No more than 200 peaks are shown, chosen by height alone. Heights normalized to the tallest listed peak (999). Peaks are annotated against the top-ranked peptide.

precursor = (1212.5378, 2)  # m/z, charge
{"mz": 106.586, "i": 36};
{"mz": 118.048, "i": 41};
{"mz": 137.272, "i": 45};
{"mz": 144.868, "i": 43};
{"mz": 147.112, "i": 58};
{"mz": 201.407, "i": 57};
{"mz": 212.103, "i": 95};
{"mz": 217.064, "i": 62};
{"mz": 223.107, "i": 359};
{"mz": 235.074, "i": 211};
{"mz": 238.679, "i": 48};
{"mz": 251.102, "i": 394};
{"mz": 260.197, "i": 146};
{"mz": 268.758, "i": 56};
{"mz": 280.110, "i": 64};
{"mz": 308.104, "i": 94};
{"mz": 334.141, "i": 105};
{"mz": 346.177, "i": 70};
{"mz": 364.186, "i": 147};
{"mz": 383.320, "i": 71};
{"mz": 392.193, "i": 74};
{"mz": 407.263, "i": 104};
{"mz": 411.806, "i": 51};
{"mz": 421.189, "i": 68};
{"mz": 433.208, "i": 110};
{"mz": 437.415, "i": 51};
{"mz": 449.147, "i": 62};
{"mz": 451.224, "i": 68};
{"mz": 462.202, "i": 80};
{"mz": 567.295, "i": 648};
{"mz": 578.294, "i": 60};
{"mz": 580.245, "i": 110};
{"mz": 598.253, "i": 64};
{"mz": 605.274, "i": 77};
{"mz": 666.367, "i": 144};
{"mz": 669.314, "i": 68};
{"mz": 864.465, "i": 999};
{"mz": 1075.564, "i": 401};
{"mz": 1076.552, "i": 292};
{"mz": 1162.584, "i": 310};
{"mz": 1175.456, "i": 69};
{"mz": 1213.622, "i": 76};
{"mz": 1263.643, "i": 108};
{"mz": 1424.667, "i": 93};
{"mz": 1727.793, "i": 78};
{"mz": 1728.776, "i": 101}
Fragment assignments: 147.112 [y1 +K], 260.197 [y2 +L], 407.263 [y3 +F], 567.295 [y4 +C[+57.0215]], 666.367 [y5 +V], 864.465 [y7 +PT], 1075.564 [y9 +PN], 1162.584 [y10 +S], 1263.643 [y11 +T], 251.102 [b2 +SY], 364.186 [b3 +L], 598.253 [b5 +SM[+15.9949]], 346.177 [b3-H2O], 433.208 [b4-H2O], 580.245 [b5-H2O], 223.107 [a2], 212.103 [internal PN], 217.064 [internal SM[+15.9949]-H2O], 235.074 [internal SM[+15.9949]], 280.110 [internal C[+57.0215]F-CO], 308.104 [internal C[+57.0215]F], 334.141 [internal SM[+15.9949]V], 421.189 [internal C[+57.0215]FL], 605.274 [internal PTVC[+57.0215]F]
Proposed sequence: SYLSM[+15.9949]VGSC[+57.0215]C[+57.0215]TSPNPTVC[+57.0215]FLK
Probability: 99%
Elemental formula: C102H162N26O34S4
Precursor error: -0.8 ppm
Matched intensity: 75%
Cleavages seen: 12 of 20
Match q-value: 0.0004
Measured neutral mass: 2423.061 Da
Stretches of unproven order: S1-Y2, S4-M5, V6-C10, P13-N14, P15-T16

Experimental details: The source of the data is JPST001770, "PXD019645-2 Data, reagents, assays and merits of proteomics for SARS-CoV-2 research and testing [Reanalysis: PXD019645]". The peptides come from proteins digested with trypsin. Instrument of acquisition: Orbitrap Fusion Lumos.